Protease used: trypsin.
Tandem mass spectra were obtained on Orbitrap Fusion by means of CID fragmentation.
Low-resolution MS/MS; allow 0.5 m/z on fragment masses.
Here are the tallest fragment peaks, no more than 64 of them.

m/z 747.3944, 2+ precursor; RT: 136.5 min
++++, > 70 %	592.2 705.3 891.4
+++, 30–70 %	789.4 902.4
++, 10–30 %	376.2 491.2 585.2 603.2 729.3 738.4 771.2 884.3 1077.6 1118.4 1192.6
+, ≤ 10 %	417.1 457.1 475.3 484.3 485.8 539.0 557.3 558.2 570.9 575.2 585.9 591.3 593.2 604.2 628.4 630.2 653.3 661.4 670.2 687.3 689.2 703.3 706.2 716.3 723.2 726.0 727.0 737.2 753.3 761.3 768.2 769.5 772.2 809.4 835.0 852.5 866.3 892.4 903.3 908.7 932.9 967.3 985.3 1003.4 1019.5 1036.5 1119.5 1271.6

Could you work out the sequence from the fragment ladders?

Neutral precursor mass: 1492.774 Da, from m/z 747.3944 at charge 2+.

y ladder, starting at 19.018 for water plus a proton, read from the C-terminus:
y1 376.2: +357.2 = K(+229.16)
y2 491.2: +115.0 = D
y3 592.2: +101.0 = T
y4 705.3: +113.1 = L/I
y5 891.4: +186.1 = W
y6 1077.6: +186.2 = W
y7 1192.6: +115.0 = D
Subtracting the last y ion from MH+: 301.2 = a gap consistent with D + W

b ions: N-terminus first, starting mass one proton (1.007):
b? 417.1: +416.1 = an unread stretch
b? 603.2: +186.1 = W
b? 789.4: +186.2 = W
b? 902.4: +113.0 = L/I
b? 1003.4: +101.0 = T
b? 1118.4: +115.0 = D
From the final b ion to the whole peptide (MH+ minus water): 357.4 = K(+229.16)

Together the steps give [gap 301.2]DWWLTDK(+229.16), with each open stretch written as its mass. L stands for leucine or isoleucine, which have the same mass.

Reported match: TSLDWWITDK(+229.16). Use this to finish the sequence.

TSL weighs 301.164, for the gap of 301.2.
The peptide's calculated mass is 1492.776 Da.

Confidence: secure, 99%
Peak assignments:
376.2,y1 +K(+229.16)
491.2,y2 +D
592.2,y3 +T
705.3,y4 +I
891.4,y5 +W
1077.6,y6 +W
1192.6,y7 +D
653.3,y8^2+ +L
417.1,b4
603.2,b5 +W
789.4,b6 +W
902.4,b7 +I
1003.4,b8 +T
1118.4,b9 +D
687.3,y4-18
585.2,b5-18
771.2,b6-18
884.3,b7-18
761.3,a6
738.4,parent-18^2+
593.2,y3 M+1
604.2,b5 M+1
706.2,y4 M+1
772.2,b6-18 M+1
892.4,y5 M+1
903.3,b7 M+1
1119.5,b9 M+1